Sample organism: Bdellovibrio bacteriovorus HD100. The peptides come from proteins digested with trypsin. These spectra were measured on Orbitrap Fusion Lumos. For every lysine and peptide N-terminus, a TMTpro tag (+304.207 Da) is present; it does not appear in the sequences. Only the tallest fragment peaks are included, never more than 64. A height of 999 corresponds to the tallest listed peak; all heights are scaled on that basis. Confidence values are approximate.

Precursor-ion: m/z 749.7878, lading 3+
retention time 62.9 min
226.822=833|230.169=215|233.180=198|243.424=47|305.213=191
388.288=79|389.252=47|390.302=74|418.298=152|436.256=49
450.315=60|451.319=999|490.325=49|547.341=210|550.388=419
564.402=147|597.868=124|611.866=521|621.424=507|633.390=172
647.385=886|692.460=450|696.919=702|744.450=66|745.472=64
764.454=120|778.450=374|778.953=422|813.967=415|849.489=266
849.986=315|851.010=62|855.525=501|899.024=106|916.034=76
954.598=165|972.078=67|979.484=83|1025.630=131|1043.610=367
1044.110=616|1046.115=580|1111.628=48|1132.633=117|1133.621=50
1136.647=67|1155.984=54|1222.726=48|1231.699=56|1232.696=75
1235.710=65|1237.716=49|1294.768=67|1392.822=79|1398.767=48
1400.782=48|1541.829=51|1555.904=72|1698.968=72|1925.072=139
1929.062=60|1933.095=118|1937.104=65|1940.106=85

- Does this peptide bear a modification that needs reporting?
  Negative.

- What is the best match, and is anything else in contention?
  LEKNEAVYAAVK (99%)

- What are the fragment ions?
    305.213 intact tag
  390.302 a1
  418.298 b1
  451.319 y1
  490.325 b3++
  547.341 b2
  550.388 y2
  611.866 b5++
  621.424 y3
  647.385 b6++
  692.460 y4
  696.919 b7++
  778.450 b8++
  778.953 b8++ isotope
  813.967 b9++
  849.489 b10++
  849.986 b10++ isotope
  851.010 y10++
  855.525 y5
  899.024 b11++
  954.598 y6
  1025.630 y7
  1222.726 b5
  1392.822 b7
  1555.904 b8

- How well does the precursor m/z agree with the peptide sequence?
  Using the theoretical m/z of 749.7891, one obtains an error of -1.8 ppm.